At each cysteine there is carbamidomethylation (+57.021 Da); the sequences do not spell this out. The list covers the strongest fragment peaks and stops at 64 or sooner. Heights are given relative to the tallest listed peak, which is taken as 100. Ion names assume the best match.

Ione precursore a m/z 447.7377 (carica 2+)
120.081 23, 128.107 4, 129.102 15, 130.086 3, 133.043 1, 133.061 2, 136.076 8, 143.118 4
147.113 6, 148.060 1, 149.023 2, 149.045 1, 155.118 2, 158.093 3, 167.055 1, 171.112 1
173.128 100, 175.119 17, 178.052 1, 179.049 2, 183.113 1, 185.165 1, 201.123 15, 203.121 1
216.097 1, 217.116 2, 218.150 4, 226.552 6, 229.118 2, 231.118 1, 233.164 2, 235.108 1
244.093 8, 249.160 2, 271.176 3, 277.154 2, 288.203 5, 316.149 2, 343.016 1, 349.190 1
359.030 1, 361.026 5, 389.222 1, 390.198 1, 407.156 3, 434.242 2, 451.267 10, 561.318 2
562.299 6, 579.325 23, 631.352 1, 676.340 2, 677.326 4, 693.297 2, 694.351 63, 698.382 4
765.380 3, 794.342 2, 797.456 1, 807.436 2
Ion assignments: [(173.13, "a2"), (694.35, "y5"), (579.33, "y4"), (175.12, "y1"), (201.12, "b2"), (451.27, "y3"), (136.08, "imm(Y)"), (244.09, "int(DQ)"), (562.30, "y4-NH3"), (288.20, "y2"), (677.33, "y5-NH3"), (407.16, "int(DQY)"), (158.09, "y1-NH3"), (271.18, "y2-NH3"), (229.12, "int(LD)"), (434.24, "y3-NH3"), (676.34, "y5-H2O"), (807.44, "y6"), (561.32, "y4-H2O"), (316.15, "b3"), (249.16, "int(YL-CO)"), (277.15, "int(YL)"), (216.10, "int(DQ-CO)"), (183.11, "b2-H2O")]
Putative IDs:
#1 SLDQYLR | very high
PTMs: none
Elemental formula: C39H63N11O13
Theoretical neutral mass: 893.4607 Da
Precursor mass error: +0.2 ppm
Organism: Fervidobacterium pennivorans
Precursor neutral mass: 893.461 Da
Residues the ladder does not order: none

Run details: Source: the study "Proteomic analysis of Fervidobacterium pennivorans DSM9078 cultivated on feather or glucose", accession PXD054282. organism=Fervidobacterium pennivorans DSM 9078. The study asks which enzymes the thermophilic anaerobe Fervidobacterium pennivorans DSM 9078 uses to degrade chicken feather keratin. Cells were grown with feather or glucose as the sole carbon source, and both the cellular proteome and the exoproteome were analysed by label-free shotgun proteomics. Proteins were extracted by bead-beating, briefly run into SDS-PAGE as a single band, alkylated and digested with trypsin. Peptides were analysed on an Orbitrap Exploris 480 in data-dependent mode and quantified by spectral counting. Experimental condition: strain: DSM 9078; genome: CP003260. Proteolysis: trypsin. The instrument in this experiment was Orbitrap Exploris 480.